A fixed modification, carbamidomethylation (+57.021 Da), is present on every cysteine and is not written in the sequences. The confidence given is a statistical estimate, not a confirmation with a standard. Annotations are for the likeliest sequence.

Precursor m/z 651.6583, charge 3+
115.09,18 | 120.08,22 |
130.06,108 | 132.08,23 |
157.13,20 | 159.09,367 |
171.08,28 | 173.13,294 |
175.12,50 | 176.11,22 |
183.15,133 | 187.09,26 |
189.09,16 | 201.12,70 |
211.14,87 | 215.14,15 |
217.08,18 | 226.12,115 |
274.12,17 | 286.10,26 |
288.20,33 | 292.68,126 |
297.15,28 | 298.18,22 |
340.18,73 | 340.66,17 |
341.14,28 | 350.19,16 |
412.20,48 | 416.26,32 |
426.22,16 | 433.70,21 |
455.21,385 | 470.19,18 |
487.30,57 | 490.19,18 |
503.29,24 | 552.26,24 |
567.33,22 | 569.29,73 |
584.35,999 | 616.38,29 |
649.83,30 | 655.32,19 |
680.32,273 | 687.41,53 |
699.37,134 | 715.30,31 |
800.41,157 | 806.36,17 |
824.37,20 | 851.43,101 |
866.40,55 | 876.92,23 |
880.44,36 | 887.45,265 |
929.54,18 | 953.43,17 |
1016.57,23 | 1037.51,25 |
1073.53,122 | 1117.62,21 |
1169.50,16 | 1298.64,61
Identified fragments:
* 175.12 = y1
* 288.20 = y2
* 416.26 = y3
* 487.30 = y4
* 584.35 = y5
* 292.68 = y5++
* 699.37 = y6
* 350.19 = y6++
* 887.45 = y8
* 1073.53 = y9
* 1298.64 = y11
* 649.83 = y11++
* 876.92 = y15++
* 201.12 = b2
* 298.18 = b3
* 655.32 = b6
* 880.44 = b8
* 173.13 = a2
* 171.08 = internal ST-H2O
* 183.15 = internal LP-CO
* 189.09 = internal ST
* 211.14 = internal LP
* 217.08 = internal TD
* 226.12 = internal PQ
* 274.12 = internal WS
* 297.15 = internal PAQ
* 340.18 = internal PIE
* 341.14 = internal DPQ
* 412.20 = internal PQW
* 455.21 = internal PIED
* 470.19 = internal EDPQ
* 490.19 = internal WSTD
* 552.26 = internal PIEDP
* 680.32 = internal PIEDPQ
* 715.30 = internal PQWSTD
* 159.09 = imm(W)
Candidate sequences:
1. SLPIEDPQWSTDPAQIR (confidence 99%)
Modifications: none
Formula: C86H133N23O29
Mass error: -5.6 ppm
Matched intensity: 80%
Bond coverage: 11 of 16
Protein: Protein TESPA1 (TESPA1, A2RU30)
Residues: 394-410
Organism: Homo sapiens

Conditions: The sample was obtained from Homo sapiens. Which fragmentation method? HCD.